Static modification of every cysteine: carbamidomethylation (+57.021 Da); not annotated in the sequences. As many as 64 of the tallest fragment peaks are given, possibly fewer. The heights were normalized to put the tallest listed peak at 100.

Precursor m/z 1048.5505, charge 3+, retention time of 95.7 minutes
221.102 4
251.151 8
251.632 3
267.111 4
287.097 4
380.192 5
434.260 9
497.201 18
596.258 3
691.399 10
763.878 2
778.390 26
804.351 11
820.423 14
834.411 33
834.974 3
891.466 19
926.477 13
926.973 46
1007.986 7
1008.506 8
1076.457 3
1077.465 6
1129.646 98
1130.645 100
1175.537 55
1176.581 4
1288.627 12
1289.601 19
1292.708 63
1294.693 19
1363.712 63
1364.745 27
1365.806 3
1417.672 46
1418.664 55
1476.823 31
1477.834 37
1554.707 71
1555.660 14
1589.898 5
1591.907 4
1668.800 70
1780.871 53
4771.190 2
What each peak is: 434.26: y(4), 691.40: y(7) +SGI, 1129.65: y(11), 1292.71: y(12) +Y, 1476.82: y(14) +LA, 1589.90: y(15) +L, 497.20: b(5), 596.26: b(6) +V, 804.35: b(8) +AH, 1076.46: b(11) +NSA, 1175.54: b(12) +V, 1288.63: b(13) +I, 1417.67: b(14) +E, 1554.71: b(15) +H, 834.41: b(16)(2+) +L, 1780.87: b(17) +L, 926.48: b(18)(2+) +A, 1007.99: b(19)(2+) +Y, 251.15: int HL, 287.10: int NGD, 380.19: int IEH, 1130.65: y(11) iso1, 1418.66: b(14) iso1, 1477.83: y(14) iso1
Call: (pyro)-QVNGDVAHNSAVIEHLLAYPIVESGISTVK
Assignment confidence: 0.90
Mods: cyclisation to pyroglutamate on the N-terminus
Elemental formula: C140H223N37O45
Calculated monoisotopic mass: 3142.6299 Da
Share of listed intensity explained: 68%
Cleavages seen: 14 of 29
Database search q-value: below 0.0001
Measured neutral mass: 3142.630 Da
Order not shown by the fragments: Q1-D5, A7-H8, N9-A11, P20-E23, S24-I26, S27-K30

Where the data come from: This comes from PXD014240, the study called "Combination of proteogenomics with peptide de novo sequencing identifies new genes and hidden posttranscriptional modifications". organism=Sordaria macrospora. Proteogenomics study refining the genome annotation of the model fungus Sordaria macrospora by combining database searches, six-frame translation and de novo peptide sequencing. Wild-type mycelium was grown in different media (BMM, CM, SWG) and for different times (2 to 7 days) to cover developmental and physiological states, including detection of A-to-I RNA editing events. Recorded for this sample: strain: R19027 (wild type); genotype: wild type; genome: PRJNA391581; material: mycelium; time: 7 days; medium: BMM liquid medium; method: trypsin digestion, pH 8. The peptides result from digestion with trypsin.